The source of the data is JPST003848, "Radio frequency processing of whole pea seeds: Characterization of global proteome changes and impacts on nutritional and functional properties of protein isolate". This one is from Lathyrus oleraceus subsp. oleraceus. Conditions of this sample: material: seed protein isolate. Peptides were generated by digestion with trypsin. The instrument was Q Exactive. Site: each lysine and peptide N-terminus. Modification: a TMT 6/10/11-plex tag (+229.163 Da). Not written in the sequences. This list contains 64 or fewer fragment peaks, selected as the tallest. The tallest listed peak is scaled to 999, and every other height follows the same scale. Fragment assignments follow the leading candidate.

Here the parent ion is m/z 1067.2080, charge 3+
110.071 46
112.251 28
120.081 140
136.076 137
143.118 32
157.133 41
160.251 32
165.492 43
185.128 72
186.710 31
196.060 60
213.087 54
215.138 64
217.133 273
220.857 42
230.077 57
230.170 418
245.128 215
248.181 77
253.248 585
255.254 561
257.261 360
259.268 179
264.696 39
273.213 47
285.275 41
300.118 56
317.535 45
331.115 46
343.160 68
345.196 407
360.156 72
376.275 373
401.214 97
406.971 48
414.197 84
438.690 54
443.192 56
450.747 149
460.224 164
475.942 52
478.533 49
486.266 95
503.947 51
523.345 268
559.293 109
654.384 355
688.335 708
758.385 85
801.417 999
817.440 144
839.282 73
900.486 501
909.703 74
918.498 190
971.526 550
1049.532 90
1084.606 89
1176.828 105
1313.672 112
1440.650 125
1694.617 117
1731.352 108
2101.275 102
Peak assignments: 376.275 y1 +K, 523.345 y2 +F, 654.384 y3 +M, 817.440 y4 +Y, 918.498 y5 +T, 1049.532 y6 +M, 345.196 b1 +N[Deamidated], 460.224 b2 +D, 559.293 b3 +V, 688.335 b4 +E, 801.417 b5 +L, 900.486 b6 +V, 971.526 b7 +A, 1084.606 b8 +I, 1313.672 b10 +ND, 450.747 y5-18(2+), 443.192 b2-17, 157.133 AI-28 internal, 185.128 AI internal, 213.087 DP internal, 215.138 IT internal, 217.133 PF-28 internal, 230.077 ND internal, 245.128 PF internal, 343.160 IND internal, 360.156 DPF internal, 414.197 AIND internal, 120.081 imm. F, 136.076 imm. Y, 230.170 cleaved tag
Possible peptides:
1) N[Deamidated]DVELVAINDPFITTDYMTYMFK: 0.99
Modified residues: deamidation on N1; Molecular formula: C141[13C]8H225N27[15N]2O44S2; Calculated mass: 3198.5911 Da; Explained intensity: 66%; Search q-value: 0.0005; Order taken from the database: N9-D10, P11-Y17